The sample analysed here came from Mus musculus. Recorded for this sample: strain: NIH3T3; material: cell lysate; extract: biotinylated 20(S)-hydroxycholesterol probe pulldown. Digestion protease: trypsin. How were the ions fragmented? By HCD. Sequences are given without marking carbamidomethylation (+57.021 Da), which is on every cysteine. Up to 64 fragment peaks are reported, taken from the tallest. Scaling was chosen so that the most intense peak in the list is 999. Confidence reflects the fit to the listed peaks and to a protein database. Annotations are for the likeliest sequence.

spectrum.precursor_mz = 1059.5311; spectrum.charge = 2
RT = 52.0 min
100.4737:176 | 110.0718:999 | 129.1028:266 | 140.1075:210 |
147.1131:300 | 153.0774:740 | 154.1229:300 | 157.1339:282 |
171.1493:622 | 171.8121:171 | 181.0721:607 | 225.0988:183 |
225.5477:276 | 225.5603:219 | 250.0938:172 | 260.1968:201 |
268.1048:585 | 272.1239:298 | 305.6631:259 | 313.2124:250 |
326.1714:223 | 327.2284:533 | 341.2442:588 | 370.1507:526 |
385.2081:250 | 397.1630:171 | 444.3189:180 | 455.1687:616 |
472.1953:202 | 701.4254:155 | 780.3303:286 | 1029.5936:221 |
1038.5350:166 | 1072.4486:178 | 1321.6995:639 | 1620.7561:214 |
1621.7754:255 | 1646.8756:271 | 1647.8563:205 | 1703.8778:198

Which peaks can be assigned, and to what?
147.1131 is y1 +K | 260.1968 is y2 +L | 444.3189 is y4 +LA | 701.4254 is y6 +QE | 1029.5936 is y9 +SLQ | 1321.6995 is y11 +YE | 1646.8756 is y14 +PLD | 1703.8778 is y15 +G | 181.0721 is b1 +(carb)-H | 268.1048 is b2 +S | 472.1953 is b4 +FG | 129.1028 is y1-H2O | 250.0938 is b2-H2O | 397.1630 is b3-H2O | 153.0774 is a1 | 326.1714 is internal PLD | 110.0718 is H immonium

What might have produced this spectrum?
(carb)-HSFGPLDYESLQQELALK
Reliability: highly likely

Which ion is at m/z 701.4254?
m/z 701.4254 is labelled y6, which refers to the last 6 residues (QELALK), charge 1+.